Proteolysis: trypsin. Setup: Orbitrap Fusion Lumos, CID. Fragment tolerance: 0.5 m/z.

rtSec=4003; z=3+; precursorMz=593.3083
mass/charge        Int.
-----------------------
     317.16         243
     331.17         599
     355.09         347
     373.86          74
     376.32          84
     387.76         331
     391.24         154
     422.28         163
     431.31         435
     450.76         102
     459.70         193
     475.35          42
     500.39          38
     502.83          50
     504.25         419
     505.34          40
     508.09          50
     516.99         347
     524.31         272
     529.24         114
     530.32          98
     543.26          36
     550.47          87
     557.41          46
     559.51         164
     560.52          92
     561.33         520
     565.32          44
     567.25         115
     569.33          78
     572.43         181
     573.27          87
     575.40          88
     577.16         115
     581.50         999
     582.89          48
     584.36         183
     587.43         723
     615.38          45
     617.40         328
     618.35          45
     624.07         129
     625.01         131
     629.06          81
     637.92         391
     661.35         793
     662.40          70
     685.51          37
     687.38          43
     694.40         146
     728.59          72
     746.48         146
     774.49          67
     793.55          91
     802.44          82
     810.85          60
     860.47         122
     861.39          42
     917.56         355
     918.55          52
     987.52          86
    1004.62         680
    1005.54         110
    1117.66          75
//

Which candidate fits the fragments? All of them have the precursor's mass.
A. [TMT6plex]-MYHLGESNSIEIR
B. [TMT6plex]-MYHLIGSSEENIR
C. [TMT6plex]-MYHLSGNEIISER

The answer is C.

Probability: 99%
Ions assigned:
y3 +SER: 391.24
y4 +I: 504.25
y5 +I: 617.40
y6 +E: 746.48
y6++: 373.86
y7 +N: 860.47
y8 +G: 917.56
y9 +S: 1004.62
y9++: 502.83
y10 +L: 1117.66
y10++: 559.51
b2 +[TMT6plex]-MY: 524.31
b3 +H: 661.35
b3++: 331.17
b4 +L: 774.49
b4++: 387.76
b6 +SG: 918.55
b7++ +N: 516.99
b8++ +E: 581.50
b9++ +I: 637.92
b10++ +I: 694.40
b12++ +SE: 802.44
y9-NH3: 987.52
y10-H2O++: 550.47
b8-H2O++: 572.43
b9-H2O++: 629.06
b10-H2O++: 685.51
b12-H2O++: 793.55
b6++ or y8++: 459.70
precursor-H2O+++: 587.43
y4 isotope: 505.34
y5 isotope: 618.35
b3 isotope: 662.40
y9 isotope: 1005.54